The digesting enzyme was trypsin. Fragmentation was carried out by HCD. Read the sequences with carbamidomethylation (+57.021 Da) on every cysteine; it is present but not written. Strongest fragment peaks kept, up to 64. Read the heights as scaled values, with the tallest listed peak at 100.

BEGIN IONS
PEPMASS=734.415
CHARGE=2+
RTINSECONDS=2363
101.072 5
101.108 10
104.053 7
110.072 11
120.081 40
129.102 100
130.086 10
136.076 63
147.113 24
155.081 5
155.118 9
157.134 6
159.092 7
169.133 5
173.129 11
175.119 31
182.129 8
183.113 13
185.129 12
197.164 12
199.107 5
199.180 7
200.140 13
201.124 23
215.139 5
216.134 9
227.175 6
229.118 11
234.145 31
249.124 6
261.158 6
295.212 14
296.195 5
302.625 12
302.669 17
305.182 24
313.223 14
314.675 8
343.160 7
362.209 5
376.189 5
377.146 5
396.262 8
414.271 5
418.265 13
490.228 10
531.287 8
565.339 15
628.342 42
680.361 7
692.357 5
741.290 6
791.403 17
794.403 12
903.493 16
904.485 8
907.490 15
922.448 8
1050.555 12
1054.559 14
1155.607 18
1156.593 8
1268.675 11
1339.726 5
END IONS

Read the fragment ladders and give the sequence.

The 2+ precursor ion, m/z 734.415, has neutral mass 1466.815 Da.

Start at 19.018 (water plus a proton) and follow the y series from the C-terminus:
y1 147.113: +128.095 = K
y2 234.145: +87.032 = S
y3 305.182: +71.037 = A
y4 418.265: +113.083 = L/I
y5 565.339: +147.074 = F
y6 680.361: +115.022 = D
y7 794.403: +114.042 = N
y8 907.490: +113.087 = L/I
y9 1054.559: +147.069 = F
y10 1155.607: +101.048 = T
y11 1268.675: +113.068 = L/I
y12 1339.726: +71.051 = A
How far from the last y ion to MH+? 128.10 = K

b-ion ladder, read starting at the N-terminus, from a single proton (1.007):
b2 200.140: +199.133 = tentatively A + K, order unknown
b3 313.223: +113.083 = L/I
b4 414.271: +101.048 = T
b(n) 903.493: +489.222 = a gap that this step does not resolve
b(n) 1050.555: +147.062 = F

The peptide comes out as KALTFLNDFLASK, calculated mass 1466.813 Da. The mass differences alone cannot distinguish L from I.

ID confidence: 0.99
Explained peaks:
* 101.11 = a1
* 120.08 = F immonium
* 129.10 = y1-H2O
* 130.09 = y1-NH3
* 147.11 = y1
* 157.13 = int(AL-CO)
* 182.13 = b2-H2O
* 183.11 = b2-NH3
* 185.13 = int(AL)
* 200.14 = b2
* 215.14 = int(LT)
* 216.13 = y2-H2O
* 234.15 = y2
* 249.12 = int(TF)
* 261.16 = int(FL)
* 295.21 = b3-H2O
* 296.20 = b3-NH3
* 305.18 = y3
* 313.22 = b3
* 343.16 = int(LND)
* 362.21 = int(LTF)
* 376.19 = int(DFL)
* 377.15 = int(NDF)
* 396.26 = b4-H2O
* 414.27 = b4
* 418.27 = y4
* 490.23 = int(FLND)
* 565.34 = y5
* 680.36 = y6
* 794.40 = y7
* 903.49 = b8
* 907.49 = y8
* 1050.56 = b9
* 1054.56 = y9
* 1155.61 = y10
* 1268.68 = y11
* 1339.73 = y12
Likely co-fragmented peptide: DLYANTVLSGGSTMYPGIADR/3 at m/z 734.36, with y1 175.12, b2 229.12, y5 531.29, y6 628.34, y7 791.40, y8 922.45